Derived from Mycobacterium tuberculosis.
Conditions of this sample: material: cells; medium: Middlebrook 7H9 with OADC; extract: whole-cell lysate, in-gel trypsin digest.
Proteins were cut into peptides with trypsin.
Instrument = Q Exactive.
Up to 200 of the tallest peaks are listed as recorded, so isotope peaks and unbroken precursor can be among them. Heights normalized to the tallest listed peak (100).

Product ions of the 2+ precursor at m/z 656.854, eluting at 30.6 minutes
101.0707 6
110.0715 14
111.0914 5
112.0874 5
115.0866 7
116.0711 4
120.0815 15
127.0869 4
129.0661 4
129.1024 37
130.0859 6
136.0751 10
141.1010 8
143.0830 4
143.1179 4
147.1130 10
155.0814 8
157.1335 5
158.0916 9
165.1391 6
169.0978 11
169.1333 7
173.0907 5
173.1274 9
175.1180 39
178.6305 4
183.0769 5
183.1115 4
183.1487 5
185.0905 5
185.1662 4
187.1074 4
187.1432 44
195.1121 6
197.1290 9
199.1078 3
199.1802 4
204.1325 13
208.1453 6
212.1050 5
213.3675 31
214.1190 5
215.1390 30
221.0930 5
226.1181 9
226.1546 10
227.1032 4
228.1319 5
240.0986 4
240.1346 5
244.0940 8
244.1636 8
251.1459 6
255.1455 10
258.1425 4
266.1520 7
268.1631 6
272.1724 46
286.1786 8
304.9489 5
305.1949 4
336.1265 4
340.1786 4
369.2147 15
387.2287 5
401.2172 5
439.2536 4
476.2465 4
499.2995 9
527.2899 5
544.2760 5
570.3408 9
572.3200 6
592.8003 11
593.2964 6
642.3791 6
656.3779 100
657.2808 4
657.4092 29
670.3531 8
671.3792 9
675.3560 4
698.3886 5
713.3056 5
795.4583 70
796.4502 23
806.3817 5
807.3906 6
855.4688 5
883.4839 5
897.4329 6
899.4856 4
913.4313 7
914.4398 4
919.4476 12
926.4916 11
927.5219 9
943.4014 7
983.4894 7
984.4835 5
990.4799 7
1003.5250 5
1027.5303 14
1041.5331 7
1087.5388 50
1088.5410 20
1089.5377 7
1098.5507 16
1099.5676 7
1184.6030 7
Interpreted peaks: y1 175.1180 | y5 499.2995 | y6 570.3408 | y7 698.3886 | y8 795.4583 | y9 926.4916 | y10 1027.5303 | y11 1098.5507 | b2 215.1390 | b3 286.1786 | b4 387.2287 | y1-NH3 158.0916 | b2-H2O 197.1290 | b3-H2O 268.1631 | b4-H2O 369.2147 | a2 187.1432 | int(PAG) 226.1181 | int(APA) 240.1346 | Q immonium 101.0707 | R-NH3 immonium 112.0874
Proposed sequence: TIATMPQAPAGVR
Est. probability: 99%
Modified residues: none
Chemical formula: C56H97N17O17S
Bonds covered: 8 of 12
Taxon: Mycobacterium tuberculosis
Order taken from the database: T1-I2, P9-V12
Probably mixed in: KPPAFEELEPR [z=2] - b2 226.1546 | y2 272.1724 | y3 401.2172 | b6 670.3531 | y7 919.4476 | b9 1041.5331 | y9 1087.5388 | y10 1184.6030